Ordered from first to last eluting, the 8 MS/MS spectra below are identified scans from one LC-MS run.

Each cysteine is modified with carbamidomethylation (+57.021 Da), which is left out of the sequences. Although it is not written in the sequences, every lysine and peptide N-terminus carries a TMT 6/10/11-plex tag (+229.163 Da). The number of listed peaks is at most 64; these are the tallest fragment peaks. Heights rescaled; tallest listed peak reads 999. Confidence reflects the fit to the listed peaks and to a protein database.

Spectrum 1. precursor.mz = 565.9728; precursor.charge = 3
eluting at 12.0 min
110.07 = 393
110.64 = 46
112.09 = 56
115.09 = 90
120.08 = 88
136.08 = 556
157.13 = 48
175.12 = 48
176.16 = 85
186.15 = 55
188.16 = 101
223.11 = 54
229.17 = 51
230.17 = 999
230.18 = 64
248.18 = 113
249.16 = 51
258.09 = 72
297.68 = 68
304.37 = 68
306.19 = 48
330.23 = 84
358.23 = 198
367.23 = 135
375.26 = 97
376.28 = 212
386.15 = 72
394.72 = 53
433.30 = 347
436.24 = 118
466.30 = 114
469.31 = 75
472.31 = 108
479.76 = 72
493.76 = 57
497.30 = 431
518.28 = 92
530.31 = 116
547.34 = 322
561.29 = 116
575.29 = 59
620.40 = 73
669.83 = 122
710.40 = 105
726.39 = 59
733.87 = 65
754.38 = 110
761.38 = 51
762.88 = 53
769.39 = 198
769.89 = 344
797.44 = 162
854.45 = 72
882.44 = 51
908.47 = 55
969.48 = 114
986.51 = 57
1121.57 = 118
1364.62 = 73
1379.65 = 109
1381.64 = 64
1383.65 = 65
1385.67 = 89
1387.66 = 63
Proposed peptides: {"QRPCQSYNGK": "99%"}
Calculated monoisotopic mass: 1694.8928 Da | Mass error: +2.2 ppm | Cleavages seen: 7 of 9 | Precursor neutral mass: 1694.897 Da
Annotation:
* 230.17 = intact tag
* 136.08 = imm Y
* 497.30 = b2-NH3
* 433.30 = y2
* 547.34 = y3
* 376.28 = y1
* 358.23 = b1
* 797.44 = y5
* 530.31 = y3-NH3
* 969.48 = b6-NH3
* 754.38 = b4-NH3
* 710.40 = y4
* 330.23 = a1
* 386.15 = internal-PCQ
* 297.68 = b3-NH3^2
* 575.29 = b7^2
* 493.76 = b6^2
* 986.51 = b6
* 112.09 = imm R-NH3
* 908.47 = y6-NH3
* 249.16 = b2-NH3^2
* 882.44 = b5-NH3
* 306.19 = b3^2

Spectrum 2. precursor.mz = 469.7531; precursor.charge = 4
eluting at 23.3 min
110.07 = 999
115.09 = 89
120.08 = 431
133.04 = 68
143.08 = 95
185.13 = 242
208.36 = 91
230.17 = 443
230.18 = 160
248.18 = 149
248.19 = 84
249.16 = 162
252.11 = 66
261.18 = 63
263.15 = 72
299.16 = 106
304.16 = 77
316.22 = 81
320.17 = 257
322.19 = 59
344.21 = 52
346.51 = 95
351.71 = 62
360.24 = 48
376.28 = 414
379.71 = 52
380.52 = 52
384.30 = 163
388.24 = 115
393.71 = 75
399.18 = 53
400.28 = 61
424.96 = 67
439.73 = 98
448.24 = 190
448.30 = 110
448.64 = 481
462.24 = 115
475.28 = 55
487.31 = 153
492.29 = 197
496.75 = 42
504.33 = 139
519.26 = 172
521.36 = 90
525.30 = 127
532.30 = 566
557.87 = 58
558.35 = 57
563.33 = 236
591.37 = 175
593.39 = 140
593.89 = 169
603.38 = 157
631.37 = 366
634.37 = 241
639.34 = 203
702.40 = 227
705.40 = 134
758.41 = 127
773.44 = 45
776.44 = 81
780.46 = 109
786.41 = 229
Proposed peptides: {"GTHNFHNFTSQK": "99%"}
Calculated monoisotopic mass: 1874.9793 Da | Mass error: +2.1 ppm | Cleavages seen: 9 of 11 | Precursor neutral mass: 1874.983 Da
Annotation:
* 110.07 = imm H
* 230.17 = intact tag
* 120.08 = imm F
* 376.28 = y1
* 320.17 = b4^2
* 786.41 = b5
* 639.34 = b4
* 591.37 = y3
* 519.26 = b7^2
* 487.31 = y2-NH3
* 504.33 = y2
* 525.30 = b3
* 758.41 = a5
* 388.24 = b2
* 462.24 = b6^2
* 346.51 = b7^3
* 393.71 = b5^2
* 263.15 = b3^2
* 399.18 = internal-HNF
* 360.24 = a2

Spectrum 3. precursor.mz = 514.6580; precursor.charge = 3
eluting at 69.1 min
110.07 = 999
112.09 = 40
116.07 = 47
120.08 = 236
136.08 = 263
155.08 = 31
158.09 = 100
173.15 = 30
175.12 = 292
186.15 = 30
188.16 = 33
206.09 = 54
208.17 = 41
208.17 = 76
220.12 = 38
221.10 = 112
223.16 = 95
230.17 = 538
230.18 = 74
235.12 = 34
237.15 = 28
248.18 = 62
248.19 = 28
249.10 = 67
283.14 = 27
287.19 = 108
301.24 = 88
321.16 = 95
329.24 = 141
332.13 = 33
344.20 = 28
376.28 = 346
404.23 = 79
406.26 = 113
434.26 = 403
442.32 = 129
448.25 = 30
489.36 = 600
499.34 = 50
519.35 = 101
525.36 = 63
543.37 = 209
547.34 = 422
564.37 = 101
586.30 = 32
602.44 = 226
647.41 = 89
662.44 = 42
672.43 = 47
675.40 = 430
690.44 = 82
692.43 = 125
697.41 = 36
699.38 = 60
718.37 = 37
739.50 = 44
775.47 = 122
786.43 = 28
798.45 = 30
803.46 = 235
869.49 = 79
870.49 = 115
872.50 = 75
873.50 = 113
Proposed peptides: {"GFLQQHILK": "99%"}
Calculated monoisotopic mass: 1540.9495 Da | Mass error: +1.7 ppm | Cleavages seen: 8 of 8 | Precursor neutral mass: 1540.952 Da
Annotation:
* 110.07 = imm H
* 489.36 = y2
* 230.17 = intact tag
* 675.40 = b4
* 547.34 = b3
* 434.26 = b2
* 376.28 = y1
* 120.08 = imm F
* 803.46 = b5
* 602.44 = y3
* 775.47 = a5
* 406.26 = a2
* 287.19 = b1
* 519.35 = a3
* 647.41 = a4
* 739.50 = y4
* 786.43 = b5-NH3

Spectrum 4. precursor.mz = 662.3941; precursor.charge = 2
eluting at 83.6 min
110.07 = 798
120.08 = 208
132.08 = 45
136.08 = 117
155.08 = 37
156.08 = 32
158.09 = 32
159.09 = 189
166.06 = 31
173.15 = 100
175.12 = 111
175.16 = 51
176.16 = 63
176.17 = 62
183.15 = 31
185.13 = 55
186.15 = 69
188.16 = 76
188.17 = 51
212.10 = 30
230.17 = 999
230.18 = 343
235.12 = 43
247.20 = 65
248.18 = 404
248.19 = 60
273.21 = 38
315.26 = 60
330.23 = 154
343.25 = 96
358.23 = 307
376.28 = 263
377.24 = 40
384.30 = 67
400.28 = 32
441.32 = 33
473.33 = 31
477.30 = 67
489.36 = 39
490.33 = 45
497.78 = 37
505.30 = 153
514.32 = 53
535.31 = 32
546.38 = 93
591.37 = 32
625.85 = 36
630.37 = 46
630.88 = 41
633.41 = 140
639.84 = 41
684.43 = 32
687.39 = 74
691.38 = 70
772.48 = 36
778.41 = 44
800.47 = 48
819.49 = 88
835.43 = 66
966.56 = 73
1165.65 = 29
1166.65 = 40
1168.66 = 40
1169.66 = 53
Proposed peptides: {"QFWSGLK": "99%"}
Calculated monoisotopic mass: 1322.7753 Da | Mass error: -1.2 ppm | Cleavages seen: 6 of 6 | Precursor neutral mass: 1322.774 Da
Annotation:
* 230.17 = intact tag
* 358.23 = b1
* 376.28 = y1
* 120.08 = imm F
* 159.09 = imm W
* 330.23 = a1
* 505.30 = b2
* 633.41 = y4
* 546.38 = y3
* 819.49 = y5
* 966.56 = y6
* 691.38 = b3
* 477.30 = a2
* 835.43 = b5
* 778.41 = b4
* 489.36 = y2

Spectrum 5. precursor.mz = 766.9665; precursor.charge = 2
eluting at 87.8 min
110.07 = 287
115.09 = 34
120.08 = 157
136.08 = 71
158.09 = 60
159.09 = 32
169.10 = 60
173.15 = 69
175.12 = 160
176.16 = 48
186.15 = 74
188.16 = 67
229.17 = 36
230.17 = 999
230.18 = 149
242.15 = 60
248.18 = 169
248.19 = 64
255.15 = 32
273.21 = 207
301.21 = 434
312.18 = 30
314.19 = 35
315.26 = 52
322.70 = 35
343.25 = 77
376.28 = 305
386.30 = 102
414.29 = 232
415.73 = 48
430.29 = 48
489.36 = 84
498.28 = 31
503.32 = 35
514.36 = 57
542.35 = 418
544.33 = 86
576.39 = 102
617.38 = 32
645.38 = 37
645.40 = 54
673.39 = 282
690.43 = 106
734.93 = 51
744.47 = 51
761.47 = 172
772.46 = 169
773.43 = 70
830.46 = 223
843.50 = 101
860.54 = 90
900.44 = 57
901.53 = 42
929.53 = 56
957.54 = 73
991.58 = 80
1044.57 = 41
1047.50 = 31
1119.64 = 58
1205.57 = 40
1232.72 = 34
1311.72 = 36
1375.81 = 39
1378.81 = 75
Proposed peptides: {"AIQMVANSLK": "99%"}
Calculated monoisotopic mass: 1531.9162 Da | Mass error: +1.5 ppm | Cleavages seen: 9 of 9 | Precursor neutral mass: 1531.918 Da
Annotation:
* 230.17 = intact tag
* 301.21 = b1
* 542.35 = b3
* 376.28 = y1
* 673.39 = b4
* 414.29 = b2
* 273.21 = a1
* 761.47 = y5
* 772.46 = b5
* 690.43 = y4
* 386.30 = a2
* 576.39 = y3
* 843.50 = b6
* 860.54 = y6
* 489.36 = y2
* 991.58 = y7
* 957.54 = b7
* 242.15 = internal-IQ
* 1119.64 = y8
* 514.36 = a3
* 744.47 = a5
* 1044.57 = b8
* 1232.72 = y9

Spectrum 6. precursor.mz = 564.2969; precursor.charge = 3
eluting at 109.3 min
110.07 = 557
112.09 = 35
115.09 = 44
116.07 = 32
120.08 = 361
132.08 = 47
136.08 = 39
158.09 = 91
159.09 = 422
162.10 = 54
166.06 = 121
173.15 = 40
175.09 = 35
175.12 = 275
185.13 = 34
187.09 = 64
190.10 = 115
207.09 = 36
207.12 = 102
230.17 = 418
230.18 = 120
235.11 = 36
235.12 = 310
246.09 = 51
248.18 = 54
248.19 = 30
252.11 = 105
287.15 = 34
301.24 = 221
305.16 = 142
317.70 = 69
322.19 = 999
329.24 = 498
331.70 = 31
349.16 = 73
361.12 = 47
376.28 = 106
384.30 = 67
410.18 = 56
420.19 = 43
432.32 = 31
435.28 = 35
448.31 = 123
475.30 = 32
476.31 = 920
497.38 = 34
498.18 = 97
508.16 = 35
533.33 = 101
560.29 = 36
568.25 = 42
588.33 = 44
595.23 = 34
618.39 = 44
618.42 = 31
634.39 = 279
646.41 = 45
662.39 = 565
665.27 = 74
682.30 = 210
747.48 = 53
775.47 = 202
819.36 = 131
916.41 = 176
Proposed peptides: {"VFWLPHNMDFR": "99%"}
Calculated monoisotopic mass: 1689.8653 Da | Mass error: +2.1 ppm | Cleavages seen: 9 of 10 | Precursor neutral mass: 1689.869 Da
Annotation:
* 322.19 = y2
* 476.31 = b2
* 662.39 = b3
* 110.07 = imm H
* 329.24 = b1
* 159.09 = imm W
* 230.17 = intact tag
* 120.08 = imm F
* 235.12 = internal-PH
* 634.39 = a3
* 175.12 = y1
* 301.24 = a1
* 682.30 = y5
* 775.47 = b4
* 916.41 = y7
* 305.16 = y2-NH3
* 819.36 = y6
* 448.31 = a2
* 252.11 = internal-HN
* 207.12 = internal-PH-CO
* 498.18 = internal-HNMD
* 158.09 = y1-NH3
* 665.27 = y5-NH3
* 349.16 = internal-PHN
* 410.18 = y6^2
* 747.48 = a4
* 246.09 = internal-NM
* 361.12 = internal-NMD
* 420.19 = y3-NH3
* 568.25 = y4
* 112.09 = imm R-NH3
* 595.23 = internal-PHNMD

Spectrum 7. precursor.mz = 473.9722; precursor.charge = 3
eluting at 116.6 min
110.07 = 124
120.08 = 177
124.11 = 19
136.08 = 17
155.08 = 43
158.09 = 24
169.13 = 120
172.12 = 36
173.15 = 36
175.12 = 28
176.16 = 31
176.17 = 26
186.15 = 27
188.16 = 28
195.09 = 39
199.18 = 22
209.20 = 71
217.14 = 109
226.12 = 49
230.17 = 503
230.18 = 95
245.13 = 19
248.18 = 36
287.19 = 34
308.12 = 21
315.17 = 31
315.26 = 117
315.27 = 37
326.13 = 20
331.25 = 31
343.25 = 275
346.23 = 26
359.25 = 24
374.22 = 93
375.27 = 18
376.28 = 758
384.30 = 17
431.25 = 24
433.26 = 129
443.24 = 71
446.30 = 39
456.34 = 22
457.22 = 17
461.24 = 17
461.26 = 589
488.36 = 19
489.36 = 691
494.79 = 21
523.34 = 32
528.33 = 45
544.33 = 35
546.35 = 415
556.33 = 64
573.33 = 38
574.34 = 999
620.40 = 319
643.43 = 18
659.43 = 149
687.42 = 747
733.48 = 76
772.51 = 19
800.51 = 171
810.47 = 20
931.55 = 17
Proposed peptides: {"GSSLLLMLK": "99%"}
Calculated monoisotopic mass: 1418.8937 Da | Mass error: +0.8 ppm | Cleavages seen: 8 of 8 | Precursor neutral mass: 1418.895 Da
Annotation:
* 574.34 = b4
* 376.28 = y1
* 687.42 = b5
* 489.36 = y2
* 461.26 = b3
* 230.17 = intact tag
* 546.35 = a4
* 620.40 = y3
* 800.51 = b6
* 659.43 = a5
* 433.26 = a3
* 217.14 = internal-LM-CO
* 374.22 = b2
* 733.48 = y4
* 443.24 = b3-H2O
* 556.33 = b4-H2O
* 287.19 = b1
* 346.23 = a2
* 359.25 = y1-NH3
* 772.51 = a6
* 245.13 = internal-LM
* 931.55 = b7

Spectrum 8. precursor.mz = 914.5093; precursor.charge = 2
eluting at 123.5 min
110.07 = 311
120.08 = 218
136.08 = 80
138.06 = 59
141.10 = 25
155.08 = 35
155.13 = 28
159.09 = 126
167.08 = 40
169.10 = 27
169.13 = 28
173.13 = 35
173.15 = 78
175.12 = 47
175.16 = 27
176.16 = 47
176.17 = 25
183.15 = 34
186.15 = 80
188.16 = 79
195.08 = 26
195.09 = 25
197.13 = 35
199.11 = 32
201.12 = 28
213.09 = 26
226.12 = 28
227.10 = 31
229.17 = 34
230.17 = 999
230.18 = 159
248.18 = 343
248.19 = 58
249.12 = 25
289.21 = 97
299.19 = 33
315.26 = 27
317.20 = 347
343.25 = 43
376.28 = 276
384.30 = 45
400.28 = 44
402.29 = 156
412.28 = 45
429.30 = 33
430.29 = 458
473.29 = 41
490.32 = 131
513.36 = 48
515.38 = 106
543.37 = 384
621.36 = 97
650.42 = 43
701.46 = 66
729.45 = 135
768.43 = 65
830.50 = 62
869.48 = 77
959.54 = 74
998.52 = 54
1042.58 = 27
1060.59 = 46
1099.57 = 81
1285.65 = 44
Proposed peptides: {"SLLWTETFMNK": "99%"}
Calculated monoisotopic mass: 1827.0006 Da | Mass error: +1.9 ppm | Cleavages seen: 10 of 10 | Precursor neutral mass: 1827.004 Da
Annotation:
* 230.17 = intact tag
* 430.29 = b2
* 543.37 = b3
* 317.20 = b1
* 376.28 = y1
* 120.08 = imm F
* 402.29 = a2
* 729.45 = b4
* 490.32 = y2
* 159.09 = imm W
* 515.38 = a3
* 621.36 = y3
* 289.21 = a1
* 1099.57 = y7
* 869.48 = y5
* 959.54 = b6
* 701.46 = a4
* 768.43 = y4
* 830.50 = b5
* 998.52 = y6
* 1060.59 = b7
* 412.28 = b2-H2O
* 1285.65 = y8
* 473.29 = y2-NH3
* 1042.58 = b7-H2O
* 249.12 = internal-TF

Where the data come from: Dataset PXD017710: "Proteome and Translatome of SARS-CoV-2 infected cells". Material from Homo sapiens was analysed. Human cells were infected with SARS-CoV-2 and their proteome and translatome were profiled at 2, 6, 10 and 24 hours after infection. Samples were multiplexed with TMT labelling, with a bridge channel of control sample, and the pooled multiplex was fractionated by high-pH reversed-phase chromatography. Experimental condition: run type: fraction series; material: cells; fraction: 8. The protein sample was treated with trypsin for digestion. Spectra were acquired by HCD fragmentation; the instrument was Q Exactive HF.